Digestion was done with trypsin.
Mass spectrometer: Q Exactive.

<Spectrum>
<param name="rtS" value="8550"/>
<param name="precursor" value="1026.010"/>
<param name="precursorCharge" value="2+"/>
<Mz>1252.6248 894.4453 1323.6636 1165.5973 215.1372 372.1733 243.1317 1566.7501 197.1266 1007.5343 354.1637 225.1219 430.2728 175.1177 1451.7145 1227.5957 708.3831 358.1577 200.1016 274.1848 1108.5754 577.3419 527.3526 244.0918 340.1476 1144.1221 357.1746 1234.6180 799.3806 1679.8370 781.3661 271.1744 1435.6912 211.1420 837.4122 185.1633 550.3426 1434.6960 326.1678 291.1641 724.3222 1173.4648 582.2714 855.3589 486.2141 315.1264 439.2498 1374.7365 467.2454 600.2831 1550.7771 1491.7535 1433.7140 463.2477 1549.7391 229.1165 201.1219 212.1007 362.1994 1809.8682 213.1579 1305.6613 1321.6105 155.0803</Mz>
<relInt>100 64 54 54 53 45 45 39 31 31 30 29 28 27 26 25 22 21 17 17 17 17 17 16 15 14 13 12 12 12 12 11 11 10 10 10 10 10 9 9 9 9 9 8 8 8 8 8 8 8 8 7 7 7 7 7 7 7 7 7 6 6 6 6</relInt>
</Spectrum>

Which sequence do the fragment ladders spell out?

The precursor's neutral mass is 2050.005 Da, given m/z 1026.010 and charge 2+.

Reading the y ions from the C-terminus, with water plus a proton (19.018) as the start:
y1 175.1177: +156.0999 = R
y2 274.1848: +99.0671 = V
y 430.2728: +156.0880 = a gap (could be R, or G + V, in either order)
y 577.3419: +147.0691 = F
y 708.3831: +131.0412 = M
y 894.4453: +186.0622 = a gap (could be W, or A + D, or E + G, in either order)
y 1007.5343: +113.0890 = L/I
y 1108.5754: +101.0411 = T
y 1165.5973: +57.0219 = G
y 1252.6248: +87.0275 = S
y 1323.6636: +71.0388 = A
y 1451.7145: +128.0509 = Q
y 1566.7501: +115.0356 = D
y 1679.8370: +113.0869 = L/I
From the end of the y ladder to the whole peptide (MH+): 371.18 = a gap, left open

b ions: N-terminus first, starting mass one proton (1.007):
b2 243.1317: +242.1244 = a gap (could be E + L/I, or K + N, in either order)
b3 372.1733: +129.0416 = E
b5 600.2831: +228.1098 = a gap (could be D + L/I, or E + V, or M + P, in either order)
b7 799.3806: +199.0975 = a gap (could be A + Q, in either order)

The steps fix <242.1244>ELDQASGTL<186.0622>MF<156.0880>VR, where a mass stands for residues that they leave open. Each L may be isoleucine.

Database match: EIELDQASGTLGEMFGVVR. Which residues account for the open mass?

242.1244: EI, 242.127 by calculation
186.0622: GE, 186.064 by calculation
156.0880: GV, 156.090 by calculation
Whole peptide: calculated 2050.004 Da, measured 2050.005.

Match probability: 99%
Assignments: y1 at 175.12 | y2 at 274.18 | y4 at 430.27 | y5 at 577.34 | y6 at 708.38 | y8 at 894.45 | y9 at 1007.53 | y10 at 1108.58 | y11 at 1165.60 | y12 at 1252.62 | y13 at 1323.66 | y14 at 1451.71 | y15 at 1566.75 | y16 at 1679.84 | b2 at 243.13 | b3 at 372.17 | b5 at 600.28 | b7 at 799.38 | y12-H2O at 1234.62 | y13-H2O at 1305.66 | y14-H2O at 1433.71 | y14-NH3 at 1434.70 | b2-H2O at 225.12 | b3-H2O at 354.16 | b4-H2O at 467.25 | b5-H2O at 582.27 | b7-H2O at 781.37 | a2 at 215.14 | internal-QA at 200.10 | internal-LD-CO at 201.12 | internal-LD at 229.12 | internal-DQ at 244.09 | internal-DQA at 315.13 | internal-ELD-H2O at 340.15 | internal-LDQ at 357.17 | internal-ELD at 358.16 | internal-ELDQ at 486.21 | y14-NH3+i at 1435.69